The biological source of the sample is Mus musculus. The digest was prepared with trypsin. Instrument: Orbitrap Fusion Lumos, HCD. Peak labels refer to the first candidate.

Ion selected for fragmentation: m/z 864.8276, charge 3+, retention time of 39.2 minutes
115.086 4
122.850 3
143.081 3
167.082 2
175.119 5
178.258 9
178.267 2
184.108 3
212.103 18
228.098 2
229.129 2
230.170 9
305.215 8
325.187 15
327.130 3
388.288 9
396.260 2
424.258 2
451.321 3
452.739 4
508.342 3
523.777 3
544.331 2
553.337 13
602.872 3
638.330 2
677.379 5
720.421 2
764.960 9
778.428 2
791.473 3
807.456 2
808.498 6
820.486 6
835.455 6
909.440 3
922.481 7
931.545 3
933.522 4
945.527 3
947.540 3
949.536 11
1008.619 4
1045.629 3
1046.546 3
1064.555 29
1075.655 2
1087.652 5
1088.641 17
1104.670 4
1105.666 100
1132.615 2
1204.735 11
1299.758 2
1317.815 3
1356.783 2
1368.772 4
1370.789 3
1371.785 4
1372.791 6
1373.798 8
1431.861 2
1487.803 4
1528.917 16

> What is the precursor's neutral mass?
The expression (m/z − 1.00728) × 3 evaluates to 2591.461 Da.

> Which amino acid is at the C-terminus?
The residue is arginine (R).

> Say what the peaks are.
175.119 (y1), 808.498 (y4), 1008.619 (y6), 1105.666 (y7), 553.337 (y7^2+), 1204.735 (y8), 602.872 (y8^2+), 1317.815 (y9), 1431.861 (y10), 1528.917 (y11), 764.960 (y11^2+), 143.081 (b2), 820.486 (b6), 949.536 (b7), 1064.555 (b8), 638.330 (b10^2+), 1487.803 (b12), 791.473 (y4-17), 1087.652 (y7-18), 1088.641 (y7-17), 544.331 (y7-18^2+), 212.103 (b3-18), 1046.546 (b8-18), 523.777 (b8-18^2+), 115.086 (a2), 325.187 (int. PNL), 327.130 (int. DPN), 424.258 (int. PNLV), 677.379 (int. K[+304.2071]ED), 720.421 (int. GTK[+304.2071]E), 778.428 (int. TK[+304.2071]ED), 305.215 (whole tag)

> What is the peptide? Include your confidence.
AASGTK[+304.2071]EDPNLVPSISNK[+304.2071]R, probability 99%

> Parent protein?
Cytochrome c oxidase subunit 5B, mitochondrial (Cox5b, P19536), residues 68 to 86; it is shared, with other genes numbering 1.

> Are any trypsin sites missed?
2: after K6 and K18.